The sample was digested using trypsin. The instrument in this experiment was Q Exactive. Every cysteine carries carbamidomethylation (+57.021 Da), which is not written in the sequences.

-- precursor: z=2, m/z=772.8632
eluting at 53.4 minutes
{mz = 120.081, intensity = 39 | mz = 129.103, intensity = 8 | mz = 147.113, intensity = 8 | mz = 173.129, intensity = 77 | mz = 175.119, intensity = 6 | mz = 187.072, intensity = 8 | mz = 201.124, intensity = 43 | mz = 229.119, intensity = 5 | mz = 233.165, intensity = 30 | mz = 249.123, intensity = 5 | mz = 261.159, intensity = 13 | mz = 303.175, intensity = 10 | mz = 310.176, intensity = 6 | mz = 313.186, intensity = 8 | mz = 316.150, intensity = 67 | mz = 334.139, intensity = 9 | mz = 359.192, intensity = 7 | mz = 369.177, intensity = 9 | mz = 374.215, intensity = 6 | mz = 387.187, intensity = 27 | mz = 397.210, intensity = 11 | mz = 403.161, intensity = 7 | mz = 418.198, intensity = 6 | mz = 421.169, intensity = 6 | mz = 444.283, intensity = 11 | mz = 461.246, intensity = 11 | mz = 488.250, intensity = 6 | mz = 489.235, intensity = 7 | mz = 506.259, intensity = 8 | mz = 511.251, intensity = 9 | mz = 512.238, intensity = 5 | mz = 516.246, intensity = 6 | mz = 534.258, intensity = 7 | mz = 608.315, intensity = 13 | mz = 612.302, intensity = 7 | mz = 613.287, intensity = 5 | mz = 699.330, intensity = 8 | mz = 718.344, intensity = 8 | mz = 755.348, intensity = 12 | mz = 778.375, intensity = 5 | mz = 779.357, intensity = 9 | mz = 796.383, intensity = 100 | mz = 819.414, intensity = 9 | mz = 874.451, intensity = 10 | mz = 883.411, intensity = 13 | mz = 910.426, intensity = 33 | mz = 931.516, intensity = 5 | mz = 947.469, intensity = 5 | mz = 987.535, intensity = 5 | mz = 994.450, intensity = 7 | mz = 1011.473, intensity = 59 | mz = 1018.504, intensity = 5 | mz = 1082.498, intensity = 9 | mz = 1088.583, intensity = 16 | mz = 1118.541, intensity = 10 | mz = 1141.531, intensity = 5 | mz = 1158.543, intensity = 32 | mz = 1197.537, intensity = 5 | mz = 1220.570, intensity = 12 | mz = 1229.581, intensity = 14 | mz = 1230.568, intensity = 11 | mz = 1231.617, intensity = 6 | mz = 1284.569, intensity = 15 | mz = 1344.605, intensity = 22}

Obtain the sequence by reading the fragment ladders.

Precursor record: m/z 772.8632 | charge 2+ | neutral mass 1543.712 Da.

y ladder, read from the C-terminal end, beginning with water plus a proton (19.018):
y1 147.113: +128.095 = K
y2 310.176: +163.063 = Y
y3 397.210: +87.034 = S
y4 511.251: +114.041 = N
y5 612.302: +101.051 = T
y6 699.330: +87.028 = S
y7 796.383: +97.053 = P
y8 910.426: +114.043 = N
y9 1011.473: +101.047 = T
y10 1158.543: +147.070 = F
y11 1229.581: +71.038 = A
y12 1344.605: +115.024 = a gap consistent with D
End of the y ladder to MH+: 200.11 = a gap consistent with L/I + S, or T + V

b ladder (N-terminus first), start = proton (1.007):
b2 201.124: +200.117 = a gap consistent with L/I + S, or T + V
b3 316.150: +115.026 = a gap consistent with D
b4 387.187: +71.037 = A
b5 534.258: +147.071 = F

Reading, N- to C-terminus: {200.117}{115.026}AFTNPSTNSYK (unresolved stretches are given as masses).

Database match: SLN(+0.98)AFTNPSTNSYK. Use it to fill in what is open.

200.117 = SL (calculated 200.116)
115.026 = N(+0.98) (calculated 115.027)
Its calculated mass is 1543.715 Da, and the precursor gives 1543.712.

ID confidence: 99%
Peak labels: imm F (120.081), y1-H2O (129.103), y1 (147.113), a2 (173.129), int. N(+0.98)A (187.072), b2 (201.124), int. LN(+0.98) (229.119), int. FT (249.123), y2 (310.176), b3 (316.150), int. N(+0.98)AF (334.139), a4 (359.192), b4-H2O (369.177), b4 (387.187), y3 (397.210), a5 (506.259), y4 (511.251), b5-H2O (516.246), b5 (534.258), y5 (612.302), y6 (699.330), y7-H2O (778.375), y7-NH3 (779.357), y7 (796.383), y8 (910.426), y9-NH3 (994.450), y9 (1011.473), y10 (1158.543), y11 (1229.581), y12 (1344.605)